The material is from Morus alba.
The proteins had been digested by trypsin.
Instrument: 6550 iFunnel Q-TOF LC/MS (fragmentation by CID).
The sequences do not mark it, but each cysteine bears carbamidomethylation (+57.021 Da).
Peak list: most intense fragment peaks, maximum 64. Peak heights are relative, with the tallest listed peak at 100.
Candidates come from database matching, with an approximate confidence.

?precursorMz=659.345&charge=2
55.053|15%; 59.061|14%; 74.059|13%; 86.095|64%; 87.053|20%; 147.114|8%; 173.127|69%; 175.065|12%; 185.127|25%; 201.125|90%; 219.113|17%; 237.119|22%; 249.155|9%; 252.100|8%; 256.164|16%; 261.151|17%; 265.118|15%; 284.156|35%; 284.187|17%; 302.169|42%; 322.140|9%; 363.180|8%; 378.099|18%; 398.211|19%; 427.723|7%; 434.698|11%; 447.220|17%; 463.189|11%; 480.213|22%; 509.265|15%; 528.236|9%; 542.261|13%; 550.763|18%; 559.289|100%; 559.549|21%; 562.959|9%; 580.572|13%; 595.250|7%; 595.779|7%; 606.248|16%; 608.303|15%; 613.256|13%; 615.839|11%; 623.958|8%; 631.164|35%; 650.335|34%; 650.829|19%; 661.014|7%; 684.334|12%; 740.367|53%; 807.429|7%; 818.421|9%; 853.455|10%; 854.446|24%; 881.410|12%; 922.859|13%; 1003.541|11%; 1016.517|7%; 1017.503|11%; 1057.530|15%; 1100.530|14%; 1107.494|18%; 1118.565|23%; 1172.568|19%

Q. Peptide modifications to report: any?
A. No, none.

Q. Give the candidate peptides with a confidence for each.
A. SLTYLDLNHNK 99%

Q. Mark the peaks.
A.
147.114: y1 +K
261.151: y2 +N
398.211: y3 +H
740.367: y6 +DLN
853.455: y7 +L
1016.517: y8 +Y
559.289: y9(2+) +T
615.839: y10(2+) +L
201.125: b2 +SL
302.169: b3 +T
1057.530: b9
1100.530: y9-17
550.763: y9-17(2+)
284.156: b3-18
447.220: b4-18
173.127: a2
650.335: prec-18(2+)
650.829: prec-17(2+)
265.118: int. TY
74.059: imm(T)
86.095: imm(L/I)